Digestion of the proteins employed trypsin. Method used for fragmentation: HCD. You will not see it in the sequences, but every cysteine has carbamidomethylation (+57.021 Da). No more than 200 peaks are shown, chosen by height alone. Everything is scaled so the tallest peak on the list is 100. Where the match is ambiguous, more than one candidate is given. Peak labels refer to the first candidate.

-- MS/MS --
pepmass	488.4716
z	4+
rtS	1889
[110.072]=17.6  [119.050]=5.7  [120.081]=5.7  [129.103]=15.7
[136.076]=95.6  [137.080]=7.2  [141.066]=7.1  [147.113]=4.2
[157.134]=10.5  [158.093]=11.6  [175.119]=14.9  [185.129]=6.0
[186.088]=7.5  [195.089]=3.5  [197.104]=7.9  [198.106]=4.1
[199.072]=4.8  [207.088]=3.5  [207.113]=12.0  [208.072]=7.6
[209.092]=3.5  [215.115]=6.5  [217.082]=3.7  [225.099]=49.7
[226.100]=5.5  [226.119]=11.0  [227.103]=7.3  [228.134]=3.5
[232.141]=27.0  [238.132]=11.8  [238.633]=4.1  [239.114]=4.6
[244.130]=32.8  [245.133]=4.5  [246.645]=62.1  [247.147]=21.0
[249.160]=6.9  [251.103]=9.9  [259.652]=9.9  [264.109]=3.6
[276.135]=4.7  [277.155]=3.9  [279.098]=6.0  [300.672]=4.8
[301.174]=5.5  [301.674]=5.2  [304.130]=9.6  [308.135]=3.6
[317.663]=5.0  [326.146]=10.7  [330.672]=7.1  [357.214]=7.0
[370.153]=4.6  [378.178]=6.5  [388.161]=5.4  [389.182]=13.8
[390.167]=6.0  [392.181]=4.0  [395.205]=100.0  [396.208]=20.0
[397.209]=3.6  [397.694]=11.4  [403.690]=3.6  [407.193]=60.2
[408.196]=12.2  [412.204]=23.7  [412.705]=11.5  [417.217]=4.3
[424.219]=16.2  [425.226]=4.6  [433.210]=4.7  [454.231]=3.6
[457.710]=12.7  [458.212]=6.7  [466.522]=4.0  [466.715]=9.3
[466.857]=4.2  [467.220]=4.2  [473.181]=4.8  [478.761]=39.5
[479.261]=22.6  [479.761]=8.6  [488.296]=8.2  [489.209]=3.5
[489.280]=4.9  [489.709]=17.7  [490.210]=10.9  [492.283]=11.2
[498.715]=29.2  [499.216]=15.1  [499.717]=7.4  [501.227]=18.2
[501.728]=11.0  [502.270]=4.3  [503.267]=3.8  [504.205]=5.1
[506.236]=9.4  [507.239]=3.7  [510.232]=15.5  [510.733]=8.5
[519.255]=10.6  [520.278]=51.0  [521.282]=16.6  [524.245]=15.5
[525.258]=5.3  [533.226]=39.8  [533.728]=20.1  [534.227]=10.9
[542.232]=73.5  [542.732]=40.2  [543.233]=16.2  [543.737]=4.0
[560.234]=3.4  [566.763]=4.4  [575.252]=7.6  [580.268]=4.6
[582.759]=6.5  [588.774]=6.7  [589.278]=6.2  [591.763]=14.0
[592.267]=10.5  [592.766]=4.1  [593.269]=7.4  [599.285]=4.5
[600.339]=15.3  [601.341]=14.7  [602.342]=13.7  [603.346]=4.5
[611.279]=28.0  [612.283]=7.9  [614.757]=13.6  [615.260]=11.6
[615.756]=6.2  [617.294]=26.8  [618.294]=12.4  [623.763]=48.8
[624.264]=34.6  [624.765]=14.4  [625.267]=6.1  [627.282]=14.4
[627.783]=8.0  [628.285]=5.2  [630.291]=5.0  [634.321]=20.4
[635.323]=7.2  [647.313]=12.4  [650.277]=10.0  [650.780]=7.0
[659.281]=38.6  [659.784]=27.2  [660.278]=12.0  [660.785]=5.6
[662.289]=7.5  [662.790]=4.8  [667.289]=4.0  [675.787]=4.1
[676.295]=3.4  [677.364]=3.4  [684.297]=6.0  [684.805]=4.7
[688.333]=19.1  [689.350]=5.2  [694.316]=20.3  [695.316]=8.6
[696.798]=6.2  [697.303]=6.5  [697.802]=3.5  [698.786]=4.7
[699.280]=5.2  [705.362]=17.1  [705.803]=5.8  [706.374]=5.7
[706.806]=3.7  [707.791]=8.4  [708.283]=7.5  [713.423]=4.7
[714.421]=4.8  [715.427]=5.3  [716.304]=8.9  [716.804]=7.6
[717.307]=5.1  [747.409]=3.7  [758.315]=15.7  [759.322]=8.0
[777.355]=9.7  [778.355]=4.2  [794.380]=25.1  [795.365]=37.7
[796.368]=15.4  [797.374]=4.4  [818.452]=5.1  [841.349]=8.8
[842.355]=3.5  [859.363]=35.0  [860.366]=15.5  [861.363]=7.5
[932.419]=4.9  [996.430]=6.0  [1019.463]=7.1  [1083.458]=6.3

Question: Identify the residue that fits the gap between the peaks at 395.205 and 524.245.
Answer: The two peaks differ by 129.040; this matches glutamate (E), residue mass 129.043.

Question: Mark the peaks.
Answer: 175.119 is y1 | 232.141 is y2 | 395.205 is y3 | 524.245 is y4 | 611.279 is y5 | 758.315 is y6 | 859.363 is y7 | 996.430 is y8 | 498.715 is y8^2+ | 1083.458 is y9 | 542.232 is y9^2+ | 623.763 is y10^2+ | 659.281 is y11^2+ | 716.304 is y12^2+ | 244.130 is b2 | 407.193 is b3 | 520.278 is b4 | 634.321 is b5 | 317.663 is b5^2+ | 705.362 is b6 | 158.093 is y1-NH3 | 215.115 is y2-NH3 | 378.178 is y3-NH3 | 506.236 is y4-H2O | 694.316 is y6-CH4SO | 795.365 is y7-CH4SO | 841.349 is y7-H2O | 932.419 is y8-CH4SO | 466.715 is y8-CH4SO^2+ | 1019.463 is y9-CH4SO | 510.232 is y9-CH4SO^2+ | 533.226 is y9-H2O^2+ | 591.763 is y10-CH4SO^2+ | 614.757 is y10-H2O^2+ | 627.282 is y11-CH4SO^2+ | 650.277 is y11-H2O^2+ | 707.791 is y12-NH3^2+ | 226.119 is b2-H2O | 227.103 is b2-NH3 | 389.182 is b3-H2O | 390.167 is b3-NH3 | 502.270 is b4-H2O | 617.294 is b5-NH3 | 688.333 is b6-NH3 | 588.774 is b10-NH3^2+ | 662.289 is b11-NH3^2+ | 705.803 is b12-NH3^2+ | 492.283 is a4 | 677.364 is a6 | 186.088 is internal-NA | 197.104 is internal-SH-CO | 199.072 is internal-SE-H2O | 207.088 is internal-SH-H2O | 217.082 is internal-SE | 225.099 is internal-SH | 228.134 is internal-IN | 239.114 is internal-HT | 249.160 is internal-YI-CO | 251.103 is internal-YS | 277.155 is internal-YI | 279.098 is internal-DY | 308.135 is internal-SHT-H2O | 326.146 is internal-SHT | 370.153 is internal-YSH-H2O | 388.161 is internal-YSH | 392.181 is internal-DYI | 473.181 is internal-SHTM[Oxidation] | 489.209 is internal-YSHT | 110.072 is imm. H | 136.076 is imm. Y | 137.080 is imm. Y M+1 | 226.100 is internal-SH M+1 | 245.133 is b2 M+1 | 396.208 is y3 M+1 | 397.209 is y3 M+2 | 408.196 is b3 M+1 | 467.220 is y8-CH4SO^2+ M+1 | 499.216 is y8^2+ M+1 | 499.717 is y8^2+ M+2 | 507.239 is y4-H2O M+1 | 510.733 is y9-CH4SO^2+ M+1 | 521.282 is b4 M+1 | 533.728 is y9-H2O^2+ M+1 | 534.227 is y9-H2O^2+ M+2 | 542.732 is y9^2+ M+1 | 543.233 is y9^2+ M+2 | 543.737 is y9^2+ M+3 | 589.278 is b10-NH3^2+ M+1 | 592.267 is y10-CH4SO^2+ M+1 | 592.766 is y10-CH4SO^2+ M+2 | 612.283 is y5 M+1 | 615.260 is y10-H2O^2+ M+1 | 615.756 is y10-H2O^2+ M+2 | 618.294 is b5-NH3 M+1 | 624.264 is y10^2+ M+1 | 624.765 is y10^2+ M+2 | 625.267 is y10^2+ M+3 | 627.783 is y11-CH4SO^2+ M+1 | 628.285 is y11-CH4SO^2+ M+2 | 635.323 is b5 M+1 | 650.780 is y11-H2O^2+ M+1 | 659.784 is y11^2+ M+1 | 662.790 is b11-NH3^2+ M+1 | 695.316 is y6-CH4SO M+1 | 716.804 is y12^2+ M+1 | 717.307 is y12^2+ M+2 | 759.322 is y6 M+1 | 796.368 is y7-CH4SO M+1 | 797.374 is y7-CH4SO M+2 | 842.355 is y7-H2O M+1 | 860.366 is y7 M+1 | 861.363 is y7 M+2

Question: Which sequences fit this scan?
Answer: KDYINAYSHTM[Oxidation]SEYGR
Posterior probability: 0.99

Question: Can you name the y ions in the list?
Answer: y1, y2, y3, y4, y5, y6, y7, y8, y9, y10, y11 and y12.

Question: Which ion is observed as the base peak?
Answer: m/z 395.205 is assigned as y3, that is, the last 3 residues (YGR), charge 1+.

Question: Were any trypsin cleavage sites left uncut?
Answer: Total missed: 1 (after K1).

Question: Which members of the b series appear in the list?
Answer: b2, b3, b4, b5 and b6.